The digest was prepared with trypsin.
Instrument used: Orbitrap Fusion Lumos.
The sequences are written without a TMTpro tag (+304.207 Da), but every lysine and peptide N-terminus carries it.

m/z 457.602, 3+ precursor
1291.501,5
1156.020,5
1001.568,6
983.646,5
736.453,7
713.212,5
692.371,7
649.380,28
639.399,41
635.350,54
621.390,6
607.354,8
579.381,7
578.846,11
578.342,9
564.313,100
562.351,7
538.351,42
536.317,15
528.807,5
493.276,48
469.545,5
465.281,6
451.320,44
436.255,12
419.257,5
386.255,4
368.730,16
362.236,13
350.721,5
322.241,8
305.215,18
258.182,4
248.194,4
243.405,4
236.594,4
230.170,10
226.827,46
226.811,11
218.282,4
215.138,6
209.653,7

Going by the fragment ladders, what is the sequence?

Since the precursor at m/z 457.602 has charge 3+, its neutral mass is 1369.784 Da.

Stepping through the y ions from the C-terminus, beginning from water plus a proton (19.018):
y1 451.320: +432.302 = K(+304.21)
y2 538.351: +87.031 = S
y3 639.399: +101.048 = T
y4 736.453: +97.054 = P
Intact peptide (MH+) less the final y ion: 634.34 = a gap of unknown composition

In the b series, reading runs from the N-terminus and begins at a proton (1.007):
b1 362.236: +361.229 = G with the terminal +304.21
b2 493.276: +131.040 = M
b3 564.313: +71.037 = A
b4 635.350: +71.037 = A

GMAAPTSK matches; calculated mass 1369.788 Da.

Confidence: very high, 99%
Peak annotations:
305.215 → intact tag
362.236 → b1
368.730 → y4 2+
451.320 → y1
465.281 → a2
493.276 → b2
536.317 → a3
538.351 → y2
564.313 → b3
607.354 → a4
621.390 → y3-H2O
635.350 → b4
639.399 → y3
736.453 → y4